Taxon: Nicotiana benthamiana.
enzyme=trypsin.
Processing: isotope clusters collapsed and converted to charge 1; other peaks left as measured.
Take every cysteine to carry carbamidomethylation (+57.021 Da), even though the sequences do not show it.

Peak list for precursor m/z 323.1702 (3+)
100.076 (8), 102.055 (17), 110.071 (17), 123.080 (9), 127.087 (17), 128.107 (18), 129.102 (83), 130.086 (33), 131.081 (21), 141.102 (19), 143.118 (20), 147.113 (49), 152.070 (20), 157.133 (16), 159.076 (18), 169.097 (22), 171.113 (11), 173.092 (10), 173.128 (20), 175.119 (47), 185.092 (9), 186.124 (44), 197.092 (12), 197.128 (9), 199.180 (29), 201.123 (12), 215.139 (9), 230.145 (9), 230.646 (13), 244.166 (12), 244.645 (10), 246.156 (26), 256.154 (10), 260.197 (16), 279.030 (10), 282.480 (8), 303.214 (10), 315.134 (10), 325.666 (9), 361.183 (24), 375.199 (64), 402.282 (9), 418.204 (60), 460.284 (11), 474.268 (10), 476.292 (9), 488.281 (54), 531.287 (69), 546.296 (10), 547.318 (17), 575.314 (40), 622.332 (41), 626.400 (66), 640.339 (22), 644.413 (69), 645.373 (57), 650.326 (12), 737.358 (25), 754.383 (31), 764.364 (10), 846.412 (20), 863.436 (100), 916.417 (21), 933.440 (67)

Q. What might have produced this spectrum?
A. NVNENHLK
Match confidence: confident, 99%
Also possible: none close

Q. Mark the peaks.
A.
| m/z | ion |
|---|---|
| 129.102 | y1-H2O |
| 147.113 | y1 |
| 186.124 | a2 |
| 622.332 | y5-H2O |
| 130.086 | y1-NH3 |
| 754.383 | y6 |
| 737.358 | y6-NH3 |
| 640.339 | y5 |
| 110.071 | immonium H |
| 102.055 | immonium E |
| 260.197 | y2 |
| 197.092 | b2-NH3 |
| 256.154 | y4 2+ |

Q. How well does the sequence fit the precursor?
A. Against the calculated m/z of 323.1700, the error is +0.5 ppm.